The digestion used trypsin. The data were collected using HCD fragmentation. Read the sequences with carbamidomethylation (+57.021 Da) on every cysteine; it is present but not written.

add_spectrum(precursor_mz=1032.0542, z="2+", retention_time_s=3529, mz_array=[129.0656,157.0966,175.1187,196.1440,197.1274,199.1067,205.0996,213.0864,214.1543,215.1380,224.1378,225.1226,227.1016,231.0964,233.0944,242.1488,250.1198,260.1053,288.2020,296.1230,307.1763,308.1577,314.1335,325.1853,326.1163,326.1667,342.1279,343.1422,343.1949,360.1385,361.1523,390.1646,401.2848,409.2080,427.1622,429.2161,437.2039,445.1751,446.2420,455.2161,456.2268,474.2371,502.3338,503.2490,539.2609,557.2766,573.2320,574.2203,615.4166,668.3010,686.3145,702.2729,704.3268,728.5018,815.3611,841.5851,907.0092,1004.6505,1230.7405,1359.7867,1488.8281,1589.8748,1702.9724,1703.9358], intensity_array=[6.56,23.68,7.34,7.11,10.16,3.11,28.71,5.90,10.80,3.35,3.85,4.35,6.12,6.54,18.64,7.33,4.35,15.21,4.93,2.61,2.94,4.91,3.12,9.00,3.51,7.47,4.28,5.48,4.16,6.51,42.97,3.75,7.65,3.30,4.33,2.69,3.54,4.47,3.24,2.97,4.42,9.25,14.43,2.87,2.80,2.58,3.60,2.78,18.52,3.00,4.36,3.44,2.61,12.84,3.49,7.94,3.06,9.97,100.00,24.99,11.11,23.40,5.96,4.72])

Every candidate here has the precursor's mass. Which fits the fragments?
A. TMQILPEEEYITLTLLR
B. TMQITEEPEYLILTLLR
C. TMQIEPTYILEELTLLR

Option B, TMQITEEPEYLILTLLR.

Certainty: very strong
Interpreted peaks: y1+ (175.1187); internal-IT-H2O (197.1274); internal-EP-CO (199.1067); a2+ (205.0996); internal-TE-H2O (213.0864); internal-QI-CO (214.1543); internal-IT (215.1380); internal-EP (227.1016); internal-TE (231.0964); b2+ (233.0944); internal-QI (242.1488); internal-MQ (260.1053); y2+ (288.2020); internal-QIT-H2O (325.1853); internal-TEE-H2O (342.1279); b3-H2O+ (343.1422); internal-QIT (343.1949); internal-TEE (360.1385); b3+ (361.1523); internal-PEY (390.1646); y3+ (401.2848); a4+ (446.2420); b4-H2O+ (456.2268); b4+ (474.2371); y4+ (502.3338); internal-PEYL (503.2490); b5-H2O+ (557.2766); y5+ (615.4166); b6-H2O+ (686.3145); b6+ (704.3268); y6+ (728.5018); b7-H2O+ (815.3611); y7+ (841.5851); y15-H2O++ (907.0092); y8+ (1004.6505); y10+ (1230.7405); y11+ (1359.7867); y12+ (1488.8281); y13+ (1589.8748); y14+ (1702.9724)